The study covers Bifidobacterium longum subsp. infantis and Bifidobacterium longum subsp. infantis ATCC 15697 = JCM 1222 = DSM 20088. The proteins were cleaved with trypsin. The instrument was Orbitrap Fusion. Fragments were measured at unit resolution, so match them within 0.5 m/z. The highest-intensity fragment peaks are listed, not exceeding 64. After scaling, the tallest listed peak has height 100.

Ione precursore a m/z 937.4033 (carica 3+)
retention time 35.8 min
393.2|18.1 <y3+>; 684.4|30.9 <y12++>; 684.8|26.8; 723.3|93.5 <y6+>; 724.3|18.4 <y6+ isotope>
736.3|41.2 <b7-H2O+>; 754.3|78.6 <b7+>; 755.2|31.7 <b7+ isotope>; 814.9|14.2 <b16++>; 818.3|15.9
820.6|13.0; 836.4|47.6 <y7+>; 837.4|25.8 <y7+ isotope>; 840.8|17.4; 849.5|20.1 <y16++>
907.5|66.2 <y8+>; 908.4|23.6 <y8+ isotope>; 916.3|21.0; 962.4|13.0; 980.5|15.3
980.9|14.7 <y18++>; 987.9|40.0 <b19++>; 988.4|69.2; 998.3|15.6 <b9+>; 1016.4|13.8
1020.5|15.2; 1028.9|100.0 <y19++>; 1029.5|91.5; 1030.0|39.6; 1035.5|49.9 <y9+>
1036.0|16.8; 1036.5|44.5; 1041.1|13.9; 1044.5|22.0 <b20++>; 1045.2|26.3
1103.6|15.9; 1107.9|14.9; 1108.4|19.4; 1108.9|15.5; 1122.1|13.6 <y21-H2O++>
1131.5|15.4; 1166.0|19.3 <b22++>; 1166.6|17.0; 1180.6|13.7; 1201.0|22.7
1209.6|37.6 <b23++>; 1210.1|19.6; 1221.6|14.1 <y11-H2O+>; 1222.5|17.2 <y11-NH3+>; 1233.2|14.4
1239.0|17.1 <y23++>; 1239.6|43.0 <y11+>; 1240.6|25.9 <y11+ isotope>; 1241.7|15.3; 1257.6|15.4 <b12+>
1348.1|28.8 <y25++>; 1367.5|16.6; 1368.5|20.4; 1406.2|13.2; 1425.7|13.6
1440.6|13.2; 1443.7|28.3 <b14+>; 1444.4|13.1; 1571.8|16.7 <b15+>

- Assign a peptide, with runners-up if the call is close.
  1) DAFTDGM(+15.99)PFDGSSVQGFQAINESDMK, probability 99%

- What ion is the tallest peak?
  m/z 1028.9: y19++, the last 19 residues (PFDGSSVQGFQAINESDMK), charge 2+.

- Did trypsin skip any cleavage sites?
  No.

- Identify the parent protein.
  Glutamine synthetase (Blon_1893, B7GTQ8, Bifidobacterium longum), residues 46 to 71.